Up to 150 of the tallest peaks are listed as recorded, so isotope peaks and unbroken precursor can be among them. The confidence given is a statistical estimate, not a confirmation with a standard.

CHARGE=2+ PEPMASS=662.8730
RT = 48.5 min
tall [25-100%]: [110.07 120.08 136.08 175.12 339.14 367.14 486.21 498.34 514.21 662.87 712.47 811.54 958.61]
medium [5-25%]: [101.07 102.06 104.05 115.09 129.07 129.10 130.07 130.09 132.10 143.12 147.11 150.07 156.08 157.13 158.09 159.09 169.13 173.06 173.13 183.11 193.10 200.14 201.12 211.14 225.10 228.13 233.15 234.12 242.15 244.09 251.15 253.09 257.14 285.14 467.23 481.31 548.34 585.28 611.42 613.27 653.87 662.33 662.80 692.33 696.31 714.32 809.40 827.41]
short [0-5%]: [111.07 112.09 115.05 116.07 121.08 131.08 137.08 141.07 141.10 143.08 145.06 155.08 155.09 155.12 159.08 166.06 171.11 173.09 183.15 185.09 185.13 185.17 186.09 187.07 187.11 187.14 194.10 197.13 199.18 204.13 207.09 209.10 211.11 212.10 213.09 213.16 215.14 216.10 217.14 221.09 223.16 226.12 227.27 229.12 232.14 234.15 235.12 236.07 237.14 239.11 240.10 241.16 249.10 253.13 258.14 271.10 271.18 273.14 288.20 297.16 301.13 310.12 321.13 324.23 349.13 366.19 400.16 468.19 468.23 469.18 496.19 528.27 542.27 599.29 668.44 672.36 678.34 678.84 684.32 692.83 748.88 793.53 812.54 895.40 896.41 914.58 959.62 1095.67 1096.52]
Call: GGDHFVTLPLLR, very strong
Molecular formula: C61H97N17O16 | Error: +1.2 ppm | Explained intensity: 63% | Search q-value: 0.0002 | Observed mass: 1323.731 Da | Peptide ends: one end was not made by the enzyme | Order not shown by the fragments: P9-L10
Annotation:
811.54: y7
110.07: imm(H)
958.61: y8
712.47: y6
339.14: a4
367.14: b4
175.12: y1
486.21: a5
514.21: b5
120.08: imm(F)
662.87: precursor^2
498.34: y4
548.34: y9^2
611.42: y5
173.13: VT-28 internal
613.27: b6
481.31: y4-17
201.12: VT internal
285.14: HF internal
253.09: DH internal
225.10: DH-28 internal
653.87: precursor-18^2
827.41: b8
257.14: HF-28 internal
585.28: a6
211.14: LP internal
183.11: VT-18 internal
714.32: b7
158.09: y1-17
809.40: b8-18
696.31: b7-18
173.06: GD internal
197.13: TL-18 internal
215.14: TL internal
183.15: LP-28 internal
187.14: TL-28 internal
271.18: y2-17
496.19: b5-18
400.16: DHF internal
349.13: b4-18
288.20: y2
324.23: LPL internal
111.07: imm(H) M+1
310.12: GDH internal
1095.67: y9
112.09: imm(R-17)
793.53: y7-18
145.06: GD-28 internal
115.05: b2
812.54: y7 M+1
258.14: HF-28 internal M+1
959.62: y8 M+1
121.08: imm(F) M+1

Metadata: Digestion of the proteins employed trypsin. Precursor fragmentation: HCD.